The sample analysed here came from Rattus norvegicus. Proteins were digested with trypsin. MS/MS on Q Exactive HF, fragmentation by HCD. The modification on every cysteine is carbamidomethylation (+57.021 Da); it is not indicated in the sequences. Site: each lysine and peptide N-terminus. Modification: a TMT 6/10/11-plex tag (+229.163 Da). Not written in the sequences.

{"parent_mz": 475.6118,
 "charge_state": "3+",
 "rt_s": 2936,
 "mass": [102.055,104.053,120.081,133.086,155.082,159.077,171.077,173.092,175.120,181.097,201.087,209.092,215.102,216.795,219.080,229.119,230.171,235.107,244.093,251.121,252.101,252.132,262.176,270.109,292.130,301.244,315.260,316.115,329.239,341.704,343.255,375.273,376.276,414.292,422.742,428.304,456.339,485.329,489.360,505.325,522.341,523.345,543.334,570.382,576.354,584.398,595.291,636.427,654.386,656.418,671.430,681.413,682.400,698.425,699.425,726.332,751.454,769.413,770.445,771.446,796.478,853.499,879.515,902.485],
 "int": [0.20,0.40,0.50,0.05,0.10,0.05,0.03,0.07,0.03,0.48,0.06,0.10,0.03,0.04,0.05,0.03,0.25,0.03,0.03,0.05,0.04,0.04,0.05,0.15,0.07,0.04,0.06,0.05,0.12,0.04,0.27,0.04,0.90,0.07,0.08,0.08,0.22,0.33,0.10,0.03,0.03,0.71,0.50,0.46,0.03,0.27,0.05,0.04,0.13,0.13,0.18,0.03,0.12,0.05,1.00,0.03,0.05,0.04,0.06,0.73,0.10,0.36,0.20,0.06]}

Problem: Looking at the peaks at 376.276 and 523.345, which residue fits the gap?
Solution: A residue mass of 147.068, that of phenylalanine (F), matches the observed gap of 147.069.

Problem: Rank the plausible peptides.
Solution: VVDLDMFK (0.99)

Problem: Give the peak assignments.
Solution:
ion	m/z
y1	376.28
b5	771.45
y2	523.35
imm. F	120.08
b3	543.33
imm. M	104.05
intact tag	230.17
b4	656.42
y3	654.39
b1	329.24
b2	428.30
b6	902.49
y2++	262.18
a1	301.24
y4	769.41
int. DL	229.12
int. VD	215.10

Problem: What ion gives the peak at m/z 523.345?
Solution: m/z 523.345: y2, the last 2 residues (FK), charge 1+.

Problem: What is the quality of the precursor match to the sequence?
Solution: By calculation the m/z is 475.6123, which means an error of -1.0 ppm.

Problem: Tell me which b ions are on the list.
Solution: b1, b2, b3, b4, b5 and b6.

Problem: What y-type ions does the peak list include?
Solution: y1, y2, y3 and y4.